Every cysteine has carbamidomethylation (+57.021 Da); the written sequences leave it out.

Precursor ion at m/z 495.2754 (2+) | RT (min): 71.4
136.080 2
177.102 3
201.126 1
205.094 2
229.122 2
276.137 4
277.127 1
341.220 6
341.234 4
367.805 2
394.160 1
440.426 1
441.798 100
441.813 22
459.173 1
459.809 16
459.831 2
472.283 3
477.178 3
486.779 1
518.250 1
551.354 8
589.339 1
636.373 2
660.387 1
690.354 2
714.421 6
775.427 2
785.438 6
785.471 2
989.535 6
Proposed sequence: GFAYPLPPK
Estimated confidence: 98%
Error: -2.0 ppm; Backbone bonds with an ion: 4 of 8; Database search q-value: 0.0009; Source protein: DM14 domain-containing protein (D915_002911, A0A4E0RX64); Position in protein: 706-714
Explained peaks:
177.102: a2
205.094: b2
276.137: b3
341.220: y3
518.250: b5-H2O
551.354: y5
714.421: y6
785.471: y7

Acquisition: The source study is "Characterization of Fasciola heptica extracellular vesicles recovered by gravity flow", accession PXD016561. The sample was sourced from Fasciola hepatica. Digestion: trypsin.